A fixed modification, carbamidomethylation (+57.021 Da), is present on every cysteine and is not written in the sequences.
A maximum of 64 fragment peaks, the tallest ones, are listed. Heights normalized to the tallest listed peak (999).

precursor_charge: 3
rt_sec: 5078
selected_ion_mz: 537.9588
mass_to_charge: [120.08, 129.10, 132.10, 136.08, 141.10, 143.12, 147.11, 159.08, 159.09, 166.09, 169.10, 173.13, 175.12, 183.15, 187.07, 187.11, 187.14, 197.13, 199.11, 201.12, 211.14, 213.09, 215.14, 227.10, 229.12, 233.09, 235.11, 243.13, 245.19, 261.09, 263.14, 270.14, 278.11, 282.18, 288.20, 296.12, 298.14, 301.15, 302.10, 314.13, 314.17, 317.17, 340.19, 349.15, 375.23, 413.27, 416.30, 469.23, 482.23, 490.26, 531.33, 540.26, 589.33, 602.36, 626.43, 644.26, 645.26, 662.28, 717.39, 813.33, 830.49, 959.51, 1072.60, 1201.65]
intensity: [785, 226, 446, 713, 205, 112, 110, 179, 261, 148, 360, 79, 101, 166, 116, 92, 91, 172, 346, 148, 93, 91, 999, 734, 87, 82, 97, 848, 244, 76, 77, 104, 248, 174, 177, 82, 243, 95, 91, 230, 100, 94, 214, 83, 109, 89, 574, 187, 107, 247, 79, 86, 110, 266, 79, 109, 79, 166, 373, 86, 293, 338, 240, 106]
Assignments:
mz,ion
129.10,y1-H2O
147.11,y1
215.14,a2
243.13,b2
298.14,int(EAP)
302.10,int(DAD)
314.17,b3
340.19,int(PEI)
416.30,y3
469.23,int(PEIE)
531.33,y4
540.26,b5
602.36,y5
717.39,y6
959.51,y8
1072.60,y9
1201.65,y10
Candidates, best first:
  LEAPEIELDADLRK (weak)
  IEAPEIELDADLRK (weak)

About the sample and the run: Taxon: Danio rerio. enzyme=trypsin. Instrument for these spectra: Q Exactive.